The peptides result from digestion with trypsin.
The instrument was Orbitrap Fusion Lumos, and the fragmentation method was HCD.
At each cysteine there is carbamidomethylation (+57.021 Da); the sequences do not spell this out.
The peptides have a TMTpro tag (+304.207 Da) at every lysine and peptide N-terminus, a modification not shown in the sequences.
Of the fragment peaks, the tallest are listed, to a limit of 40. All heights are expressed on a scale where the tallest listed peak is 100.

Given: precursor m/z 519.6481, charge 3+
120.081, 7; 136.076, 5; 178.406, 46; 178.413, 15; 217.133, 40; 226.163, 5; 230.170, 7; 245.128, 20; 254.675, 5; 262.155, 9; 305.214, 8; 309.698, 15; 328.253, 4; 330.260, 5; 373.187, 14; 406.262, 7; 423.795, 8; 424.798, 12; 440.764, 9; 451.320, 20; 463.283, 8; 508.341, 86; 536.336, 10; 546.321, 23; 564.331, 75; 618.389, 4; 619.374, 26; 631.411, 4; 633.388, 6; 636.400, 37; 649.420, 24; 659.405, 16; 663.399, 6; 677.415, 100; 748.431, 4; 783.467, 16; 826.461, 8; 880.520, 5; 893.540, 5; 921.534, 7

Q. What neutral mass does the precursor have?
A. M = (m/z − 1.00728) × 3 = 1555.922 Da.

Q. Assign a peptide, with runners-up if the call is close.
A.
#1 TGTLPFQGK (almost certain)

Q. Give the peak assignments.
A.
- 677.42: b4
- 508.34: y2
- 564.33: b3
- 217.13: int. PF-CO
- 636.40: y3
- 619.37: y3-NH3
- 649.42: a4
- 546.32: b3-H2O
- 245.13: int. PF
- 451.32: y1
- 659.41: b4-H2O
- 783.47: y4
- 373.19: int. PFQ
- 536.34: a3
- 440.76: y5 2+
- 305.21: tag ion
- 463.28: b2
- 120.08: imm. F
- 406.26: b1
- 921.53: b6
- 880.52: y5
- 893.54: a6
- 254.68: y2 2+
- 226.16: y1 2+
- 618.39: y3-H2O